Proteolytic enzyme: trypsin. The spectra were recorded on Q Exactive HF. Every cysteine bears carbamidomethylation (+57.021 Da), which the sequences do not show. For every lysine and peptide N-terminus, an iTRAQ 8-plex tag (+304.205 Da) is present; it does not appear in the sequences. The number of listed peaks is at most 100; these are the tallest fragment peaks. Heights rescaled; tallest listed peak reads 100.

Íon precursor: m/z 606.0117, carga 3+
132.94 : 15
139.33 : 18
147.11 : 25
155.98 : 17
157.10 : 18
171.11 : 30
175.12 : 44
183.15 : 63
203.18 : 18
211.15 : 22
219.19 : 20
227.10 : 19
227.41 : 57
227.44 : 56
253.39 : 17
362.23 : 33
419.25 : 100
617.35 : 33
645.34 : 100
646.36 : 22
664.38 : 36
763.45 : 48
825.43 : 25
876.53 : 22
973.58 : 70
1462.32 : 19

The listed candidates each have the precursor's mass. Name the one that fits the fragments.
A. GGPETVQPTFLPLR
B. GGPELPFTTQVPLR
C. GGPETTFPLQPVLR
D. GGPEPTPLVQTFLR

D (GGPEPTPLVQTFLR).

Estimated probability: 99%
Fragment ions: 175.12: y1 | 183.15: int PL-CO | 211.15: int PL | 227.10: int PE | 362.23: b1 | 419.25: b2 | 617.35: a4 | 645.34: b4 | 646.36: y5-H2O | 664.38: y5 | 763.45: y6 | 825.43: b6-H2O | 876.53: y7 | 973.58: y8